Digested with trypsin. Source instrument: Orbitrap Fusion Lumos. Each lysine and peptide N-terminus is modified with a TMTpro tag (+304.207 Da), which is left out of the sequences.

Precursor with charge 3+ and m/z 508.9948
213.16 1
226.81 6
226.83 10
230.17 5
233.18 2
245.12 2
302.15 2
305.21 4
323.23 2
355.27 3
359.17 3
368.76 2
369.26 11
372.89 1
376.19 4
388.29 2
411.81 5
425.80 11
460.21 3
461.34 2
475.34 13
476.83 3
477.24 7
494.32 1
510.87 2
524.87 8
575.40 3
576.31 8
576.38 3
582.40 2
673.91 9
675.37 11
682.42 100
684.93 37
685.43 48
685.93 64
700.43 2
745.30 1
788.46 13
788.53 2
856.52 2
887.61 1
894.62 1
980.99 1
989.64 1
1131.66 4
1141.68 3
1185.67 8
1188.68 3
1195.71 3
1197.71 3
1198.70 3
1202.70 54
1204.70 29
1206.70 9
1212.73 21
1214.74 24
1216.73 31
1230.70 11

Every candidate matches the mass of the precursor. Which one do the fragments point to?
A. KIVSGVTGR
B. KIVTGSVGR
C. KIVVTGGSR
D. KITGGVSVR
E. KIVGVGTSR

Best fit: C

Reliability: 99%
Fragment ions: [(376.19, "y4"), (477.24, "y5"), (576.31, "y6"), (675.37, "y7"), (788.46, "y8"), (369.26, "b1^2"), (425.80, "b2^2"), (475.34, "b3^2"), (524.87, "b4^2"), (575.40, "b5^2"), (245.12, "y2-NH3"), (302.15, "y3-NH3"), (359.17, "y4-NH3"), (460.21, "y5-NH3"), (305.21, "tag ion")]